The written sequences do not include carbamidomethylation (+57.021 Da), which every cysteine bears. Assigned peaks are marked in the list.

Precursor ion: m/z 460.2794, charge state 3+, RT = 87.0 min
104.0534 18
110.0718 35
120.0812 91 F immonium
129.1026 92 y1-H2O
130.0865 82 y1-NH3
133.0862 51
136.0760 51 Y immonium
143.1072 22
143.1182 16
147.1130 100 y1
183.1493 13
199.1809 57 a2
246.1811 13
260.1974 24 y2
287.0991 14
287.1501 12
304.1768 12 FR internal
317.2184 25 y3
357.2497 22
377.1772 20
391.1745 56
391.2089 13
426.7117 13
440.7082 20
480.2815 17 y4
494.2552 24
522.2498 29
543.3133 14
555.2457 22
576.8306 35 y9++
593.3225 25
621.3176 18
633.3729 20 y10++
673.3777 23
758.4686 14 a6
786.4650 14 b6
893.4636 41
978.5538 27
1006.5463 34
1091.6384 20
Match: ILFRQQLYGIK, 0.99
Precursor mass error: +2.3 ppm; Backbone bonds with an ion: 7 of 10; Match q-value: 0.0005; Source protein: Mitochondrial nicotinamide adenine dinucleotide transporter SLC25A51 (Slc25a51, Q5HZI9); Protein positions: 54-64; Protein's organism: Mus musculus; Precursor neutral mass: 1377.816 Da

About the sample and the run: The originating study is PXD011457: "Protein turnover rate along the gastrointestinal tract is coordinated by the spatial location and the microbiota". The sample analysed here came from Mus musculus. Conditions of this sample: fraction: SAX fraction pH 11. Cleavage enzyme: trypsin. Dissociation method: HCD.